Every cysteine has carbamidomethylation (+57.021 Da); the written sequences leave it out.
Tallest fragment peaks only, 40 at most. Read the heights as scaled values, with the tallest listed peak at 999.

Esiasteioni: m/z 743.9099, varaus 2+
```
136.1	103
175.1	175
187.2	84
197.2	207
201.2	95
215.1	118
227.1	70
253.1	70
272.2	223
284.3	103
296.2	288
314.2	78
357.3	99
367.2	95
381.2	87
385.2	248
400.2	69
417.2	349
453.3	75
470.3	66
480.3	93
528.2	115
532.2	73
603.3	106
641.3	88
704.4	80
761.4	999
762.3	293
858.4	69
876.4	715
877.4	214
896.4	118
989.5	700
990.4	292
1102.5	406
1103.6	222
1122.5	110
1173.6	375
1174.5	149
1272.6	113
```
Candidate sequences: {"ITVALLDGTADIER": "firm"}
PTMs: none
Molecular formula: C64H111N17O23
Share of listed intensity explained: 85%
Protein's organism: Trichodesmium erythraeum
Measured neutral mass: 1485.805 Da
Stretches of unproven order: I1-T2, I12-E13
Annotation: 175.1 [y1] | 187.2 [a2] | 197.2 [b2-H2O] | 215.1 [b2] | 296.2 [b3-H2O] | 314.2 [b3] | 357.3 [a4] | 367.2 [b4-H2O] | 381.2 [y7++] | 385.2 [b4] | 400.2 [y3-NH3] | 417.2 [y3] | 470.3 [a5] | 480.3 [b5-H2O] | 532.2 [y4] | 603.3 [y5] | 704.4 [y6] | 761.4 [y7] | 762.3 [y7 isotope] | 858.4 [y8-H2O] | 876.4 [y8] | 877.4 [y8 isotope] | 989.5 [y9] | 990.4 [y9 isotope] | 1102.5 [y10] | 1103.6 [y10 isotope] | 1173.6 [y11] | 1174.5 [y11 isotope] | 1272.6 [y12]

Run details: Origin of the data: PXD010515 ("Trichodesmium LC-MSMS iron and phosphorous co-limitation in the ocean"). Organism(s): Trichodesmium erythraeum IMS101. Sample conditions: strain: IMS101. Proteolytic enzyme: trypsin. Measured on Orbitrap Fusion. The fragment scans are low resolution (about ±0.5 m/z).